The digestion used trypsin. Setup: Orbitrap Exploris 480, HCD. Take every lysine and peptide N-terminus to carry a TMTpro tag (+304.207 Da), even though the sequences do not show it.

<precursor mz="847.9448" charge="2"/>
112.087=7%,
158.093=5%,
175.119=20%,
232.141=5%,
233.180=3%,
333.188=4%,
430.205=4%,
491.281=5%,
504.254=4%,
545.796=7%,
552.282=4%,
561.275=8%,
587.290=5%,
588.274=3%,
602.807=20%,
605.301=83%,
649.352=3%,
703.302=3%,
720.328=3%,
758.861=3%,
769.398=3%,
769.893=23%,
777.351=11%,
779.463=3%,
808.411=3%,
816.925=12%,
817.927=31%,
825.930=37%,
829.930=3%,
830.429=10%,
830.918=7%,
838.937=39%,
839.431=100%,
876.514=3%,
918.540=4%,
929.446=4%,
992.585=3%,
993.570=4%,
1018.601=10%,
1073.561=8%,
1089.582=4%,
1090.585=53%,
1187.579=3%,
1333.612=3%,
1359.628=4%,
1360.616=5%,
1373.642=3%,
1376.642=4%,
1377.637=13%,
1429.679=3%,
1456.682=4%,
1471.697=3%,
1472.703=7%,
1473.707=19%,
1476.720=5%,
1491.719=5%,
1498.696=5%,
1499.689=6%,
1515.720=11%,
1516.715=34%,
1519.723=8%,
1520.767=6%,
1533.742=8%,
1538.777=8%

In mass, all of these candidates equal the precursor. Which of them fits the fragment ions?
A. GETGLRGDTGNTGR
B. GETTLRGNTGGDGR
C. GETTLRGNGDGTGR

A. Looking at matched b and y ions, we get 15 for A, 6 for B and 7 for C.

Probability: 99%
Assignments: immonium R-NH3 at 112.087 | y1-NH3+ at 158.093 | y1+ at 175.119 | y2+ at 232.141 | y3+ at 333.188 | y4-NH3+ at 430.205 | b2+ at 491.281 | y5+ at 504.254 | b8++ at 545.796 | y11++ at 552.282 | y6-H2O+ at 587.290 | y6-NH3+ at 588.274 | y12++ at 602.807 | y6+ at 605.301 | b4+ at 649.352 | y7-NH3+ at 703.302 | y7+ at 720.328 | y8+ at 777.351 | precursor-H2O++ at 838.937 | precursor-NH3++ at 839.431 | b6+ at 918.540 | b8-NH3+ at 1073.561 | b8+ at 1090.585 | y12-NH3+ at 1187.579 | b13+ at 1520.767